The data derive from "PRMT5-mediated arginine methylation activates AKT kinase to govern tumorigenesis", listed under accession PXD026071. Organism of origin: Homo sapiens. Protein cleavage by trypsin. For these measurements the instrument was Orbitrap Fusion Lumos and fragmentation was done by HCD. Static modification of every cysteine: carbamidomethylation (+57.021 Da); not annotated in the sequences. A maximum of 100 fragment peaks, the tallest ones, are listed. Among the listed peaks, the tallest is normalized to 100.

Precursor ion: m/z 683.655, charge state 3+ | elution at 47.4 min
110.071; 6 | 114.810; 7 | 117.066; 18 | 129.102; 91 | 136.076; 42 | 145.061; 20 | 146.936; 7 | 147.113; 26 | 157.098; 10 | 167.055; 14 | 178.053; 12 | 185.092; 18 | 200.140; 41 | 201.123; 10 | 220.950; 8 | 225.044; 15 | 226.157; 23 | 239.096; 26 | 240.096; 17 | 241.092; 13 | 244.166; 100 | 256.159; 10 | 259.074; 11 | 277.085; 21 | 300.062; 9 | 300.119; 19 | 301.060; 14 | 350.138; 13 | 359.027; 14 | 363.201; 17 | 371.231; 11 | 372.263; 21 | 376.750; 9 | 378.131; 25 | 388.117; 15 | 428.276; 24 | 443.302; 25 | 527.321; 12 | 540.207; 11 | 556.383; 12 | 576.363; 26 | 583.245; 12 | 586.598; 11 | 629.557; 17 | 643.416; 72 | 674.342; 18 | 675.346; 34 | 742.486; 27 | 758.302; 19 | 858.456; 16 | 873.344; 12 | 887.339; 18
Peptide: GSPSDNSGAEEM[+15.9949]EVSLAKPK [90%]
Elemental formula: C83H137N23O35S | Monoisotopic mass: 2047.9368 Da | Share of listed intensity explained: 45% | Protein: RAC-alpha serine/threonine-protein kinase (AKT1, P31749) | Residues: 123-142 | Neutral mass: 2047.943 Da | Order not fixed by the main ion series: G1-S2, P3-G8, A9-E13
Fragment assignments:
ion	m/z
y1 +K	147.113
y2 +P	244.166
y3 +K	372.263
y4 +A	443.302
y5 +L	556.383
y6 +S	643.416
y7 +V	742.486
y12++	674.342
b2 +GS	145.061
y1-H2O	129.102
y2-H2O	226.157
b6-H2O	540.207
a2	117.066
internal-PSD	300.119
internal-VSLA	371.231